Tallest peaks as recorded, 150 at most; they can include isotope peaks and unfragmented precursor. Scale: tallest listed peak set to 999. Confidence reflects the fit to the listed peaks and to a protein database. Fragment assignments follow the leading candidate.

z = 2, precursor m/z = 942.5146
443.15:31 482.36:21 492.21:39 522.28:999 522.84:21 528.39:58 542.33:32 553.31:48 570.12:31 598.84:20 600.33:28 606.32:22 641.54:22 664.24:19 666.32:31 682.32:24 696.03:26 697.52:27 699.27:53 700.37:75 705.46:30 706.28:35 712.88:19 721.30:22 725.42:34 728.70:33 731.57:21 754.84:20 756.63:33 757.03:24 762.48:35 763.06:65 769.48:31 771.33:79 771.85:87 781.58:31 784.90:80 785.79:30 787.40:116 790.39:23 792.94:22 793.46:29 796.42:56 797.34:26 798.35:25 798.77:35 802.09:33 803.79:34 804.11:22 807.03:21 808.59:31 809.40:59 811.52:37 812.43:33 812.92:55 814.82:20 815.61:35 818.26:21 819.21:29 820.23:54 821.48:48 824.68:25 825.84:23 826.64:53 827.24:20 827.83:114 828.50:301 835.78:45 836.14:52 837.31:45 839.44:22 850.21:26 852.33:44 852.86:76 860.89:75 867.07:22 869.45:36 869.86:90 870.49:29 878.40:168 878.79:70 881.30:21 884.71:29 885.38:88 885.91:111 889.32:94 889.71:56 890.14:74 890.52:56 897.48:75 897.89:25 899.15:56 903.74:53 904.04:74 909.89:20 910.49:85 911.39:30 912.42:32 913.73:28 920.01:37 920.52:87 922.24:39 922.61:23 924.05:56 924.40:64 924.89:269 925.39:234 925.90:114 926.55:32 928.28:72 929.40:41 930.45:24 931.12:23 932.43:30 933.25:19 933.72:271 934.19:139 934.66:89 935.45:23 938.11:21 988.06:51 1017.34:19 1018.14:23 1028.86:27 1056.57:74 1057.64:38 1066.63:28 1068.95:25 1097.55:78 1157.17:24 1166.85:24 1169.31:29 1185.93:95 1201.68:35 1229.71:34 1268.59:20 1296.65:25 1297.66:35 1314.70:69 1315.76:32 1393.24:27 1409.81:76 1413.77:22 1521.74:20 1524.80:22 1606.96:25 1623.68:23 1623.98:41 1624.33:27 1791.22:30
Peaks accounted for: 542.33 a(5), 553.31 b(5)-17, 700.37 y(6), 769.48 y(7)-18, 771.85 y(13)^2+, 787.40 y(7), 811.52 b(7)-17, 828.50 b(7), 869.86 b(15)^2+, 885.91 y(15)^2+, 925.39 y(8)-18, 933.72 p-18^2+, 1056.57 y(9), 1057.64 y(9) 13C, 1097.55 b(9), 1185.93 y(10), 1314.70 y(11), 1315.76 y(11) 13C, 1409.81 b(12), 1413.77 y(12), 1606.96 b(14)-17, 1623.98 b(14)
Possible identities:
* NVEKVEEIRSPQTINK, very high
Mods: none | Calculated monoisotopic mass: 1883.0112 Da | Precursor error: +1.8 ppm | Intensity explained: 24% | Backbone bonds with an ion: 11 of 15 | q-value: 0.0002 | Precursor neutral mass: 1883.015 Da | Order taken from the database: V2-E3, I8-R9, P11-Q12, T13-I14

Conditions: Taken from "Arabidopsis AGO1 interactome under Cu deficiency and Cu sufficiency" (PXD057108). The biological source of the sample is Arabidopsis thaliana. For digestion, trypsin was used. Fragmentation was carried out by CID, with Orbitrap Fusion as the instrument. Low-resolution MS/MS; allow 0.5 m/z on fragment masses.